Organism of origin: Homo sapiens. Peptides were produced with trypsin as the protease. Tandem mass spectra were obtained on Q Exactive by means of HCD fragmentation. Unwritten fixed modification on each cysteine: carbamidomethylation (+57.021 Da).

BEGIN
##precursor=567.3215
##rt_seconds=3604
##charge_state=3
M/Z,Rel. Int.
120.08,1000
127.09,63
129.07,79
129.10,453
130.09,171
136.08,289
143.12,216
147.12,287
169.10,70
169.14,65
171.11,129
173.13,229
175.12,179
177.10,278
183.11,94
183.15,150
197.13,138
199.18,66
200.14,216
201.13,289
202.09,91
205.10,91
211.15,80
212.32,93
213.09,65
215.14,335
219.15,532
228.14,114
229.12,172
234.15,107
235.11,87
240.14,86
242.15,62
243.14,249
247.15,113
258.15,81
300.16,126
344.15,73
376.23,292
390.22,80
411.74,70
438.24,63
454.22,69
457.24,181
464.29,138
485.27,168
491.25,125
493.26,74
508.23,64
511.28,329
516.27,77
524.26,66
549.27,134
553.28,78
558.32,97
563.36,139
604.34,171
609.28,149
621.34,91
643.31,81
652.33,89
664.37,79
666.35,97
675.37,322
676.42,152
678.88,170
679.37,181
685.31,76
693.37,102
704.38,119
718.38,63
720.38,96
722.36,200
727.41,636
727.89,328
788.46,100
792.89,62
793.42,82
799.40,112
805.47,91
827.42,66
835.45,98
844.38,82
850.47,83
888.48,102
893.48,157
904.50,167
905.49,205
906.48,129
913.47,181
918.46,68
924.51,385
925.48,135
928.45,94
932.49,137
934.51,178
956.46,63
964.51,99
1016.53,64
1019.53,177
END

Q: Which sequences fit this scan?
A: FVPPDKDLLALEQSK, high

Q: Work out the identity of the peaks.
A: 120.08 -> imm. F, 129.10 -> y1-H2O, 130.09 -> y1-NH3, 147.12 -> y1, 219.15 -> a2, 234.15 -> y2, 247.15 -> b2, 438.24 -> internal PPDK, 491.25 -> y4, 604.34 -> y5, 621.34 -> y11-H2O^2, 666.35 -> b6-H2O, 675.37 -> y6, 678.88 -> y12^2, 727.41 -> y13^2, 788.46 -> y7, 799.40 -> b7

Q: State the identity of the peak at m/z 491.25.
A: m/z 491.25, ion y4, the last 4 residues (EQSK), charge 1+.

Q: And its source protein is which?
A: Pyruvate dehydrogenase phosphatase regulatory subunit, mitochondrial (PDPR, Q8NCN5), residues 485 to 499.

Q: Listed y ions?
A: y1, y2, y4, y5, y6, y7, y12 and y13.